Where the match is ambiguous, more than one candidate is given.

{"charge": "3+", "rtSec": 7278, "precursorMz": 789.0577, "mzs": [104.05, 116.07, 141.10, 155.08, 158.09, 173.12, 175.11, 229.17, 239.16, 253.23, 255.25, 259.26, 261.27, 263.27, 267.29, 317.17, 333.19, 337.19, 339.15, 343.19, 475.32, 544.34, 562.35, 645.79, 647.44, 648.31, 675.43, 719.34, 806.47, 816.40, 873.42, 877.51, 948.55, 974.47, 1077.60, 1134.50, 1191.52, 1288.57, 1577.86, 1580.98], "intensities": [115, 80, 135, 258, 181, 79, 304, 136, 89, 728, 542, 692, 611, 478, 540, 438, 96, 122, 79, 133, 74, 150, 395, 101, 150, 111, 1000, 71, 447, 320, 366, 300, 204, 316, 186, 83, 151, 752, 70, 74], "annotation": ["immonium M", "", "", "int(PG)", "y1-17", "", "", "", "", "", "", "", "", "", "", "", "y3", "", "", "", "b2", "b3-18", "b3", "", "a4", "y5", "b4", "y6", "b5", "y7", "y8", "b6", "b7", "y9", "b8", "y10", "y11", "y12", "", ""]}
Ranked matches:
1. (tmtpro)-GISIMAAEPGC(cam)TGPAWESAR - 99%
Modified residues: a TMTpro tag on the N-terminus and carbamidomethylation on C11
Molecular formula: C95[13C]7H162N26[15N]2O32S2
Calculated monoisotopic mass: 2364.1527 Da
Share of listed intensity explained: 51%

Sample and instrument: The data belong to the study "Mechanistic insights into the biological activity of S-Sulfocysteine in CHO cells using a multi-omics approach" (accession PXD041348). The sample is from Cricetulus griseus. Recorded for this sample: run type: fraction series; strain: CHO-K1 GS; material: cells; extract: tryptic peptides, high pH reversed-phase fraction; fraction: fraction 3. Peptides were generated by digestion with trypsin. Data acquired on timsTOF Pro.